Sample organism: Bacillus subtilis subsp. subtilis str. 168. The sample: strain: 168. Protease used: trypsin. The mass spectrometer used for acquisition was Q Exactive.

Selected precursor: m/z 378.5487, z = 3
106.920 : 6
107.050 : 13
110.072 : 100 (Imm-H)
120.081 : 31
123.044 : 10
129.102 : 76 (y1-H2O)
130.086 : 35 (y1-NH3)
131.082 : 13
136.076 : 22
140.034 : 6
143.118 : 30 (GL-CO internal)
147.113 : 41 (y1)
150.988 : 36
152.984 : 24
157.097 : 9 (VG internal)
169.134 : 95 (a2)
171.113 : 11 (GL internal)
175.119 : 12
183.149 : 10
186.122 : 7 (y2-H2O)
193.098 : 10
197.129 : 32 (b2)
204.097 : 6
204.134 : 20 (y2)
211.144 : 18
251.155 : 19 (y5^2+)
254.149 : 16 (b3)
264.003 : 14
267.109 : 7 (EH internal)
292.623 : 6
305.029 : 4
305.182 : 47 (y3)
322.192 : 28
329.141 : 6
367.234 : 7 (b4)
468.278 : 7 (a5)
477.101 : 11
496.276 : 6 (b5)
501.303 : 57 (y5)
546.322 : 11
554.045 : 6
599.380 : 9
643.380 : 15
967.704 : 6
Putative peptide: PVGLEHPVTGK
Probability: 99%
Modified residues: none
Chemical formula: C51H84N14O15
Precursor error: +0.2 ppm
Matched intensity: 65%
Cleavages seen: 8 of 10
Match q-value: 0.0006
Source protein: Methylenetetrahydrofolate--tRNA-(uracil-5-)-methyltransferase TrmFO (trmFO, P39815)
Position in protein: 247-257
Protein's organism: Bacillus subtilis